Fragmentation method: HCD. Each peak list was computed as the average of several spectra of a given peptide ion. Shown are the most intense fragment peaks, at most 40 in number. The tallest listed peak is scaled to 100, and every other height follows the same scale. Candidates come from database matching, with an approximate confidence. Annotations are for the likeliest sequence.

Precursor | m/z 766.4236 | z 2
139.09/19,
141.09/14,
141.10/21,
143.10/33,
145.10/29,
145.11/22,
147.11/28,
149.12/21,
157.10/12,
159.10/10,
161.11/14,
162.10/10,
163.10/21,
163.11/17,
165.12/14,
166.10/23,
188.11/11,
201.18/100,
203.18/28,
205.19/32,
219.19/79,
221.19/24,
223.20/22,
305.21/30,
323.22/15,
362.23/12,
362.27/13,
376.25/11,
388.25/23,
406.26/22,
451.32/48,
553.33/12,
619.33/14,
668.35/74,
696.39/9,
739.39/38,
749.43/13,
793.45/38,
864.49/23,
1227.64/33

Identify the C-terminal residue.
The residue is lysine (K).

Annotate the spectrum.
305.21 whole tag, 406.26 b1, 451.32 y1, 553.33 b2, 668.35 b3, 696.39 y4, 739.39 b4, 793.45 y5, 864.49 y6

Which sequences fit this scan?
(itraq8)-TFDAPGGMK(itraq8)
Match confidence: 99%
Alternative assignments: n/a

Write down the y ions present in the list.
y1, y4, y5 and y6.

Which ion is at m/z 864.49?
That's y6 at m/z 864.49, in other words the last 6 residues (APGGMK), charge 1+.